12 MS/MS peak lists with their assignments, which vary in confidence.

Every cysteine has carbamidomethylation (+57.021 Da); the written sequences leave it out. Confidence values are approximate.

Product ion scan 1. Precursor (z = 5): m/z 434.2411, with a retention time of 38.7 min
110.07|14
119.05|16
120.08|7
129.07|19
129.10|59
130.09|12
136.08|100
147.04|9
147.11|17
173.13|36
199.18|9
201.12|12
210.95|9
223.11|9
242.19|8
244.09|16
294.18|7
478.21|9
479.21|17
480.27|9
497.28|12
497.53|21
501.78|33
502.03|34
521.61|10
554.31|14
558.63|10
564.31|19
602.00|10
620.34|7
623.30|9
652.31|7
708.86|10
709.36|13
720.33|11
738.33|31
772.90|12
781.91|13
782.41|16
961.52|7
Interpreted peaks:
- 147.11: y1 +K
- 554.31: y9(2+)
- 781.91: y13(2+)
- 521.61: y13(3+)
- 564.31: y14(3+) +K
- 602.00: y15(3+) +I
- 129.10: y1-18
- 130.09: y1-17
- 772.90: y13-18(2+)
- 294.18: b5-18(2+)
- 223.11: a2
- 110.07: Imm-H
- 120.08: Imm-F
- 136.08: Imm-Y
- 782.41: y13(2+) isotope
Candidates, best first:
#1 YSLIKGNFHAVYRDDLKK	0.90
Molecular formula: C100H155N27O27
Share of listed intensity explained: 46%
Backbone bonds with an ion: 5 of 17
Protein match: Protein S100-A8 (S100A8, P05109)
Taxon: Homo sapiens
Residues whose order the peaks leave open: Y1-L3, G6-H9, A10-K17

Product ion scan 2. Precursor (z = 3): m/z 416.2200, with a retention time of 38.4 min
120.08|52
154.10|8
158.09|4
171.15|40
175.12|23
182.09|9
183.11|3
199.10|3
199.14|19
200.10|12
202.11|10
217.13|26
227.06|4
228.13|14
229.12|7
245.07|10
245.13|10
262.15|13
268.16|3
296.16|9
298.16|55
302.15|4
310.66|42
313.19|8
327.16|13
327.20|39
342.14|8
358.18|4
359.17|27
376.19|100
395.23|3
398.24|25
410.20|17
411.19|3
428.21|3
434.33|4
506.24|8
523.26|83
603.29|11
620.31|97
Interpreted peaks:
- 175.12: y1 +R
- 262.15: y2 +S
- 376.19: y3 +N
- 523.26: y4 +F
- 620.31: y5 +P
- 310.66: y5(2+)
- 199.14: b2 +VV
- 327.20: b3 +Q
- 398.24: b4 +A
- 158.09: y1-17
- 245.13: y2-17
- 358.18: y3-18
- 359.17: y3-17
- 506.24: y4-17
- 603.29: y5-17
- 302.15: y5-17(2+)
- 171.15: a2
- 200.10: internal QA
- 228.13: internal VQ
- 229.12: internal LD
- 313.19: internal QAL
- 428.21: internal QALD
- 120.08: Imm-F
Candidates, best first:
#1 VVQALDPFNSR picked at isotope +1	0.90
Molecular formula: C55H88N16O17
Share of listed intensity explained: 77%
Backbone bonds with an ion: 8 of 10
Protein match: Protein POF1B (POF1B, Q8WVV4)
Taxon: Homo sapiens
Residues whose order the peaks leave open: L5-D6

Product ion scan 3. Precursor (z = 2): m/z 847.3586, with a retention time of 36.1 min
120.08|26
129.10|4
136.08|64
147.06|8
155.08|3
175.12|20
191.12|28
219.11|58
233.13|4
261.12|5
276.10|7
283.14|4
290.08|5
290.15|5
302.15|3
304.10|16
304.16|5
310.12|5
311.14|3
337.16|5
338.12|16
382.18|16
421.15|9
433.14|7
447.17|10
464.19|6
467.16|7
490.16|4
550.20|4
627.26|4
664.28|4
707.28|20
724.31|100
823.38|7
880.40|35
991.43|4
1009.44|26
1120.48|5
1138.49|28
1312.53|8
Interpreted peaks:
- 175.12: y1 +R
- 304.16: y2 +E
- 464.19: y3 +C
- 627.26: y4 +Y
- 724.31: y5 +P
- 823.38: y6 +V
- 880.40: y7 +G
- 1009.44: y8 +E
- 1138.49: y9 +E
- 447.17: y3-17
- 707.28: y5-17
- 991.43: y8-18
- 1120.48: y9-18
- 233.13: internal PY-28
- 261.12: internal PY
- 283.14: internal FY-28
- 290.08: internal CE
- 311.14: internal FY
- 421.15: internal PYC
- 550.20: internal PYCE
- 120.08: Imm-F
- 136.08: Imm-Y
Candidates, best first:
#1 (carb)-AFYMEEGVPYCER	0.99
Molecular formula: C74H104N18O24S2
Share of listed intensity explained: 66%
Backbone bonds with an ion: 9 of 12
Protein match: PDZ and LIM domain protein 7 (PDLIM7, Q9NR12)
Taxon: Homo sapiens
Residues whose order the peaks leave open: A1-M4

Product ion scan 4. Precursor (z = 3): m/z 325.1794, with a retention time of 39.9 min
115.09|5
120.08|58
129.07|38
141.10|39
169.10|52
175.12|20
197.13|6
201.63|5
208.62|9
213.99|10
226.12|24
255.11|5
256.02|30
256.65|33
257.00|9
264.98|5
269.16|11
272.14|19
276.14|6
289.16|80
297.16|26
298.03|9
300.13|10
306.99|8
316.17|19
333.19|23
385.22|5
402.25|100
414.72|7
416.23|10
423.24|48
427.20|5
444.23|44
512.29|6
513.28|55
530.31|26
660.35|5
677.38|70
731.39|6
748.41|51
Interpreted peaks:
- 175.12: y1 +R
- 289.16: y2 +N
- 402.25: y3 +L
- 201.63: y3(2+)
- 530.31: y4 +Q
- 677.38: y5 +F
- 748.41: y6 +A
- 423.24: y7(2+) +P
- 129.07: b2 +GA
- 226.12: b3 +P
- 297.16: b4 +A
- 444.23: b5 +F
- 272.14: y2-17
- 385.22: y3-17
- 512.29: y4-18
- 513.28: y4-17
- 660.35: y5-17
- 731.39: y6-17
- 414.72: y7-17(2+)
- 269.16: a4
- 416.23: a5
- 141.10: internal AP-28
- 169.10: internal AP
- 276.14: internal FQ
- 316.17: internal PAF
- 120.08: Imm-F
Candidates, best first:
#1 GAPAFQLNR	0.99
Molecular formula: C43H68N14O12
Share of listed intensity explained: 83%
Backbone bonds with an ion: 7 of 8
Protein match: PILR alpha-associated neural protein (PIANP, Q8IYJ0)
Taxon: Homo sapiens
Residues whose order the peaks leave open: G1-A2

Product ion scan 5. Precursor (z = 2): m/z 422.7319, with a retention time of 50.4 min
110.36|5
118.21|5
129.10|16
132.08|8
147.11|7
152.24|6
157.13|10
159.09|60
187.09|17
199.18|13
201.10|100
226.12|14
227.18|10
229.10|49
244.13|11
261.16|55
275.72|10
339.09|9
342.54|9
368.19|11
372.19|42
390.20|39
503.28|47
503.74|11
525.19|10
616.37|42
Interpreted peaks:
- 147.11: y1 +K
- 261.16: y2 +N
- 390.20: y3 +E
- 503.28: y4 +L
- 616.37: y5 +I
- 229.10: b1 +(ac)-W
- 129.10: y1-18
- 244.13: y2-17
- 372.19: y3-18
- 201.10: a1
- 199.18: internal IL-28
- 227.18: internal IL
- 159.09: Imm-W
Candidates, best first:
#1 (ac)-WILENK	0.99
Molecular formula: C40H61N9O11
Share of listed intensity explained: 80%
Backbone bonds with an ion: 5 of 5
Residues whose order the peaks leave open: none

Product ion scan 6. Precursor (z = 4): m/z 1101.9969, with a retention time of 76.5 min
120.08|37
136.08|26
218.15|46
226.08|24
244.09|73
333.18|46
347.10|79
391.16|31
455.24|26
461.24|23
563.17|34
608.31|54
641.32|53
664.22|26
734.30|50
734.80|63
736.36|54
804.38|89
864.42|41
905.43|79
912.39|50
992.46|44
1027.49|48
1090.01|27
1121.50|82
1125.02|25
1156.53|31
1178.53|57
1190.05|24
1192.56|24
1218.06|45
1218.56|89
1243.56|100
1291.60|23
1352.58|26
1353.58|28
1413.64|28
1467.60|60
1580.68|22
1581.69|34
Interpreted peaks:
- 218.15: y2 +AK
- 333.18: y3 +D
- 461.24: y4 +Q
- 608.31: y5 +F
- 736.36: y6 +Q
- 864.42: y7 +Q
- 1027.49: y8 +Y
- 1156.53: y9 +E
- 1243.56: y10 +S
- 1125.02: y19(2+)
- 1218.06: y21(2+) +GE
- 1291.60: y22(2+) +F
- 1352.58: b11
- 1467.60: b12 +D
- 734.30: b12(2+)
- 1580.68: b13 +I
- 912.39: b15(2+) +NE
- 1581.69: b27(2+)
- 226.08: internal NE-18
- 244.09: internal NE
- 391.16: internal NEF
- 120.08: Imm-F
- 136.08: Imm-Y
- 734.80: b12(2+) isotope
- 1218.56: y21(2+) isotope
- 1353.58: b11 isotope
Candidates, best first:
#1 (carb)-AFVHWYTSEGMDINEFGEAENNIHDLVSEYQQFQDAK	0.90
Molecular formula: C195H274N50O66S
Share of listed intensity explained: 63%
Backbone bonds with an ion: 15 of 36
Protein match: Tubulin beta-1 chain (TUBB1, Q9H4B7)
Taxon: Homo sapiens
Residues whose order the peaks leave open: A1-M11, N14-E15, G17-E18, A19-V27, A36-K37

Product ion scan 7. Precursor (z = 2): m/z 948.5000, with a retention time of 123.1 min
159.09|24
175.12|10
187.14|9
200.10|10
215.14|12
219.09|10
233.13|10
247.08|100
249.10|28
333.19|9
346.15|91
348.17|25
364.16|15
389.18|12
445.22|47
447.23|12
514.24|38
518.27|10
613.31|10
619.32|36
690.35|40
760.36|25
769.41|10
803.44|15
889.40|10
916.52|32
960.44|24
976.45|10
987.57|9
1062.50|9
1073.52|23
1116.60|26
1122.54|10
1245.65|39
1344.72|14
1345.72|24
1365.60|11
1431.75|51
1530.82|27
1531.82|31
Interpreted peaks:
- 333.19: y2 +WK
- 518.27: y4 +GQ
- 619.32: y5 +T
- 690.35: y6 +A
- 803.44: y7 +L
- 916.52: y8 +L
- 987.57: y9 +A
- 1116.60: y10 +E
- 1245.65: y11 +E
- 1344.72: y12 +V
- 1431.75: y13 +S
- 1530.82: y14 +V
- 249.10: b2-18
- 348.17: b3-18
- 447.23: b4-18
- 159.09: Imm-W
- 1531.82: y14 isotope
Candidates, best first:
#1 Q(deam)HVVSVEEALLATGQWK	0.80
#2 QHVVSVEEALLATGQWK picked at isotope +1	0.15
The 1 Da shift has two readings: isotope or deamidation.
Protein match: Thrombospondin-1 (THBS1, P07996)
Taxon: Homo sapiens

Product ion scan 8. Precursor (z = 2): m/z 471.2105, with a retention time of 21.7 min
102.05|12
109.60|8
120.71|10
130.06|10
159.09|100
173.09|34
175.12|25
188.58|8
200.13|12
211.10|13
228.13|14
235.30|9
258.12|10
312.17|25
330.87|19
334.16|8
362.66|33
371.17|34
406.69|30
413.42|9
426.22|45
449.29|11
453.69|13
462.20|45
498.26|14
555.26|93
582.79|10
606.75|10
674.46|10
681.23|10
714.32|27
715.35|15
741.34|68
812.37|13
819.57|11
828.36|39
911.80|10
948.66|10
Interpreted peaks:
- 175.12: y1 +R
- 312.17: y2 +H
- 426.22: y3 +N
- 555.26: y4 +E
- 741.34: y5 +W
- 371.17: y5(2+)
- 812.37: y6 +A
- 406.69: y6(2+)
- 362.66: y5-17(2+)
- 102.05: a1
- 173.09: a2
- 462.20: prec-18(2+)
- 258.12: internal AW
- 159.09: Imm-W
Candidates, best first:
#1 EAWENHR	0.90
Molecular formula: C40H56N14O13
Share of listed intensity explained: 65%
Backbone bonds with an ion: 6 of 6
Protein match: Ubiquitin carboxyl-terminal hydrolase 4 (USP4, Q13107)
Taxon: Homo sapiens
Residues whose order the peaks leave open: none

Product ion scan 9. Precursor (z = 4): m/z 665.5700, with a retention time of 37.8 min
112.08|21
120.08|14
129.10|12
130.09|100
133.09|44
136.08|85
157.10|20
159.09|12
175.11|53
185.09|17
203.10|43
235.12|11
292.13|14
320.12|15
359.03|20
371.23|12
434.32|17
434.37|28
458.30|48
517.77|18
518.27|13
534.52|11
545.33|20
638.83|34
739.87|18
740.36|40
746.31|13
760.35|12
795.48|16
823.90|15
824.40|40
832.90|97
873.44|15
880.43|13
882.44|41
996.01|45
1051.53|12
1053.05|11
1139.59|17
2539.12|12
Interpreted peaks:
- 458.30: y4
- 545.33: y5 +S
- 795.48: y7 +LH
- 1139.59: y10 +SQE
- 638.83: y11(2+) +H
- 739.87: y13(2+) +SD
- 832.90: y14(2+) +W
- 882.44: y15(2+) +V
- 996.01: y17(2+) +NL
- 203.10: b2 +TT
- 129.10: y1-18
- 130.09: y1-17
- 518.27: y9-17(2+)
- 823.90: y14-18(2+)
- 824.40: y14-17(2+)
- 873.44: y15-18(2+)
- 1051.53: y18-18(2+)
- 185.09: b2-18
- 175.11: a2
- 136.08: Imm-Y
- 159.09: Imm-W
Candidates, best first:
#1 TTSSYQ(deam)NLVWSDHSQELHSPTLK	0.40
#2 TTSSYQNLVWSDHSQELHSPTLK picked at isotope +1	0.40
#3 TTSSYQN(deam)LVWSDHSQELHSPTLK	0.10
Protein match: Protein POF1B (POF1B, Q8WVV4)
Taxon: Homo sapiens

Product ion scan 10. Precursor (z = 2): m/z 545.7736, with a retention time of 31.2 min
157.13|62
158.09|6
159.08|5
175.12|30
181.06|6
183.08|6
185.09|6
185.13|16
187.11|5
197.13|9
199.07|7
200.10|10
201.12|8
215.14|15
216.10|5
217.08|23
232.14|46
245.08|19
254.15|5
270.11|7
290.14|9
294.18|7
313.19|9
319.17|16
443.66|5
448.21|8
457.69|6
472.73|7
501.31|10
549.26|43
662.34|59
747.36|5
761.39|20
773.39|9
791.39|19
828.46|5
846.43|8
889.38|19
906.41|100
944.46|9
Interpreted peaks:
- 175.12: y1 +R
- 232.14: y2 +G
- 319.17: y3 +S
- 448.21: y4 +E
- 549.26: y5 +T
- 662.34: y6 +I
- 791.39: y7 +E
- 906.41: y8 +N(deam)
- 185.13: b2 +AL
- 158.09: y1-17
- 889.38: y8-17
- 157.13: a2
- 197.13: internal IT-18
- 199.07: internal ES-18
- 215.14: internal IT
- 217.08: internal ES
- 245.08: internal N(deam)E
Candidates, best first:
#1 ALN(deam)EITESGR	0.99
Molecular formula: C44H75N13O19
Share of listed intensity explained: 74%
Backbone bonds with an ion: 8 of 9
Protein match: Integrin beta-2 (ITGB2, P05107)
Taxon: Homo sapiens
Residues whose order the peaks leave open: A1-L2

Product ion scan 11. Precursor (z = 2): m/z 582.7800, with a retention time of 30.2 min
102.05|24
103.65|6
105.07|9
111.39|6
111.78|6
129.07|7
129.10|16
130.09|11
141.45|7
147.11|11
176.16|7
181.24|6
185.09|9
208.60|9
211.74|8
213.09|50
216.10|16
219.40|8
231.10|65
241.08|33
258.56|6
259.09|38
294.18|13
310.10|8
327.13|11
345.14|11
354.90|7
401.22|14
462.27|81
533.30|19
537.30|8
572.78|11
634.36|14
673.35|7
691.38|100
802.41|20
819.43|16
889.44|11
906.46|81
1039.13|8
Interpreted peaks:
- 147.11: y1 +K
- 294.18: y2 +F
- 462.27: y4 +PA
- 533.30: y5 +A
- 634.36: y6 +T
- 691.38: y7 +G
- 819.43: y8 +Q
- 906.46: y9 +S
- 259.09: b2 +(ac)-SE
- 129.10: y1-18
- 130.09: y1-17
- 802.41: y8-17
- 889.44: y9-17
- 241.08: b2-18
- 102.05: a1
- 231.10: a2
- 216.10: internal SQ
Candidates, best first:
#1 (ac)-SESQGTAPAFK	0.99
Molecular formula: C50H77N13O19
Share of listed intensity explained: 71%
Backbone bonds with an ion: 8 of 10
Protein match: Myosin light chain kinase, smooth muscle (MYLK, Q15746)
Taxon: Homo sapiens
Residues whose order the peaks leave open: S1-E2, P8-A9

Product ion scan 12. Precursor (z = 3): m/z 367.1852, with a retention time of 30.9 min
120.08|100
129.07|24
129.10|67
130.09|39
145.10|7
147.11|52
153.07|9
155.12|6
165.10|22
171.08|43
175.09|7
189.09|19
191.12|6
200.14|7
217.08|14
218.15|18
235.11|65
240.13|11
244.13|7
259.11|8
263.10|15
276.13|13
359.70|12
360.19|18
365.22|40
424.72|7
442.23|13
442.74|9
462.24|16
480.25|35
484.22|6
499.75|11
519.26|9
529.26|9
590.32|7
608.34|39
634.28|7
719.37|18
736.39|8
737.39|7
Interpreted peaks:
- 147.11: y1 +K
- 218.15: y2 +A
- 365.22: y3 +F
- 480.25: y4 +D
- 608.34: y5 +K
- 736.39: y6 +Q
- 442.23: y7(2+) +F
- 499.75: y8(2+) +D
- 217.08: b2 +TD
- 129.10: y1-18
- 130.09: y1-17
- 200.14: y2-18
- 462.24: y4-18
- 590.32: y5-18
- 719.37: y6-17
- 359.70: y6-18(2+)
- 360.19: y6-17(2+)
- 189.09: a2
- 235.11: internal DF-28
- 244.13: internal KD
- 263.10: internal DF
- 276.13: internal FQ
- 519.26: internal DFQK
- 120.08: Imm-F
Candidates, best first:
#1 TDFQKDFAK	0.99
Molecular formula: C50H74N12O16
Share of listed intensity explained: 77%
Backbone bonds with an ion: 8 of 8
Residues whose order the peaks leave open: none

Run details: Taxonomy: Homo sapiens. Proteolysis was carried out with trypsin. Fragment ions were generated by HCD.